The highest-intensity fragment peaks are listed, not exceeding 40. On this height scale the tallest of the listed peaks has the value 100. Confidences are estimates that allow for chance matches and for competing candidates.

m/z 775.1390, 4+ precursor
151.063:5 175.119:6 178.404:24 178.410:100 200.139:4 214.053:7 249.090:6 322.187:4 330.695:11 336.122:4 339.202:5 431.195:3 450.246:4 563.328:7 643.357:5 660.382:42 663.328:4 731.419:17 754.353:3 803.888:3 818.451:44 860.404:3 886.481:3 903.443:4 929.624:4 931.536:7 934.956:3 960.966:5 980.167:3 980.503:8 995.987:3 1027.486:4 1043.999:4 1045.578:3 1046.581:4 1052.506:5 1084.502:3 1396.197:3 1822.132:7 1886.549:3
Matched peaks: 175.12 y1, 322.19 y2, 450.25 y3, 563.33 y4, 660.38 y5, 330.70 y5^2, 731.42 y6, 818.45 y7, 931.54 y8, 1045.58 y9, 643.36 y5-17, 339.20 PLQ internal, 1046.58 y9 13C
Peptide candidates: {"(tmtpro)-TM(ox)SIVSYNHLGNNDGENLSAPLQFR": 0.90}
Mods: a TMTpro tag on the N-terminus and oxidation on M2; Chemical formula: C127[13C]7H210N36[15N]2O44S; Theoretical neutral mass: 3096.5259 Da; Precursor error: +0.3 ppm; Explained intensity: 41%; Bond coverage: 9 of 24; Taxon: Homo sapiens; Observed mass: 3096.527 Da; Residues the ladder does not order: T1-E16

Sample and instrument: The material is from Homo sapiens. Conditions of this sample: strain: HCT116; material: cell lysate; extract: soluble fraction after 48-58 °C heat gradient; multiplexed treatments: water control, O-acetyl-ADP-ribose, ADP-ribose, nicotinamide, NAD, AMP (1 mM each). The protease used was trypsin. Setup: Orbitrap Fusion Lumos, HCD.